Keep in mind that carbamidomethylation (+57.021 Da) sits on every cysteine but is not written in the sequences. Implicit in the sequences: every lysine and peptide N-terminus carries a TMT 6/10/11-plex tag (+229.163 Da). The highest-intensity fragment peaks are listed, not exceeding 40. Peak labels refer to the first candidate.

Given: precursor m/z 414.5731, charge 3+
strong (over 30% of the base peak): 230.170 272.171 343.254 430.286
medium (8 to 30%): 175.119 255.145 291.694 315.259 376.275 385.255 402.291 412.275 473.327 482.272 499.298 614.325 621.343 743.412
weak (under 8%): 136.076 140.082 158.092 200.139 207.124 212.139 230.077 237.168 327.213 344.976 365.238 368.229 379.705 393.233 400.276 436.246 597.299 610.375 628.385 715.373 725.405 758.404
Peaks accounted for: 158.092 is y1-17, 175.119 is y1, 230.077 is int. DN, 230.170 is cleaved tag, 255.145 is y2-17, 272.171 is y2, 315.259 is a1, 343.254 is b1, 368.229 is y3-17, 385.255 is y3, 402.291 is a2, 412.275 is b2-18, 430.286 is b2, 482.272 is y4-17, 499.298 is y4, 597.299 is y5-17, 610.375 is b4-18, 614.325 is y5, 628.385 is b4, 715.373 is y6, 725.405 is b5-18, 743.412 is b5
Best candidate: LSPTDNLPR (secure)
Formula: C51[13C]4H93N14[15N]O17
Error: -0.3 ppm
Bonds covered: 8 of 8
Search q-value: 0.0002
From protein: 2',3'-cyclic-nucleotide 3'-phosphodiesterase (CNP, P09543)
Location: 317-325
Taxon: Homo sapiens
Observed mass: 1240.697 Da
Residues the ladder does not order: none

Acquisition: This sample is of Homo sapiens origin. The digestion used trypsin. Precursors were fragmented using HCD; instrument: Q Exactive.